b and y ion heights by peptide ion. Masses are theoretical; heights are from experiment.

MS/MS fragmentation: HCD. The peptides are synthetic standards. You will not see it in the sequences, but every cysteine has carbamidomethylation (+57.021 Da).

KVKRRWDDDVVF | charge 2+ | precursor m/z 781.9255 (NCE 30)
```text
166.086;2 y1
228.171;1 b2
265.155;3 y2
356.266;1 b3
427.777;1 b6^2
479.250;1 y4
485.291;44 b7^2
512.367;1 b4
542.804;53 b8^2
600.318;100 b9^2
604.296;1 y9^2
649.852;16 b10^2
668.344;2 y10^2
668.468;2 b5
699.386;23 b11^2
717.878;1 y11^2
969.574;1 b7
1051.484;1 y8
```

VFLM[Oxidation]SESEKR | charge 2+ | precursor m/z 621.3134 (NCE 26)
```text
175.119;11 y1
247.144;53 b2
303.214;20 y2
360.228;18 b3
432.257;2 y3
441.703;15 y7^2
498.245;100 y8^2
507.264;10 b4
519.289;13 y4
571.779;59 y9^2
594.296;1 b5
648.331;11 y5
723.338;2 b6
735.363;51 y6
882.399;43 y7
939.413;3 b8
995.483;46 y8
1067.508;2 b9
1142.551;3 y9
```

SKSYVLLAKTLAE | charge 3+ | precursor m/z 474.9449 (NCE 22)
```text
148.060;60 y1
216.134;6 b2
219.098;19 y2
283.153;4 b5^2
316.684;6 y6^2
332.182;1 y3
339.695;16 b6^2
373.226;31 y7^2
396.237;12 b7^2
429.768;9 y8^2
431.755;2 b8^2
433.229;3 y4
466.230;11 b4
495.803;1 b9^2
546.327;6 b10^2
561.324;25 y5
565.298;75 b5
602.869;19 b11^2
632.361;100 y6
638.387;30 b12^2
678.382;72 b6
745.445;56 y7
791.466;13 b7
858.529;7 y8
862.503;6 b8
990.598;1 b9
1091.646;1 b10
```

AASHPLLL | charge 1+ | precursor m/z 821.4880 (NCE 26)
```text
245.186;5 y2
367.172;96 b4
455.323;52 y4
464.225;9 b5
577.309;46 b6
592.382;12 y5
679.414;11 y6
690.393;100 b7
```

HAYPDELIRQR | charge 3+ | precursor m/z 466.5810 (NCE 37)
```text
175.119;62 y1
209.103;74 b2
286.685;3 y4^2
303.178;15 y2
343.227;19 y5^2
372.167;22 b3
407.748;93 y6^2
459.279;3 y3
465.262;11 y7^2
513.788;100 y8^2
572.363;4 y4
584.246;7 b5
595.320;68 y9^2
630.838;81 y10^2
685.447;4 y5
713.289;3 b6
814.489;4 y6
929.516;4 y7
1026.569;13 y8
```

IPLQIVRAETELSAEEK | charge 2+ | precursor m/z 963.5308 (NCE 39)
```text
147.113;88 y1
211.144;100 b2
276.155;43 y2
405.198;17 y3
452.287;58 b4
476.235;35 y4
563.267;15 y5
625.859;45 b11^2
676.351;15 y6
820.540;13 b7
1020.620;24 b9
1250.710;81 b11
1363.794;14 b12
1474.775;14 y13
1650.906;14 b15
```

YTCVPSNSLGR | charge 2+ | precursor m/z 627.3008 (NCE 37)
```text
175.119;10 y1
232.140;2 y2
265.118;7 b2
345.224;2 y3
365.696;4 y7^2
415.230;1 y8^2
425.149;6 b3
432.257;2 y4
546.299;3 y5
633.331;7 y6
730.384;100 y7
829.453;11 y8
989.483;13 y9
1090.531;2 y10
```

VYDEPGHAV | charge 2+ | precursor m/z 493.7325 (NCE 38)
```text
118.086;2 y1
189.123;3 y2
240.632;1 y5^2
263.139;13 b2
326.182;49 y3
378.166;10 b3
383.204;15 y4
480.257;100 y5
609.299;6 y6
724.326;15 y7
869.379;2 b8
887.389;8 y8
```

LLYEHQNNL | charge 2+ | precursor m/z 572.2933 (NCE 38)
```text
132.102;25 y1
227.175;100 b2
246.145;10 y2
488.246;16 y4
625.305;50 y5
656.340;15 b5
784.399;26 b6
898.442;13 b7
917.411;37 y7
```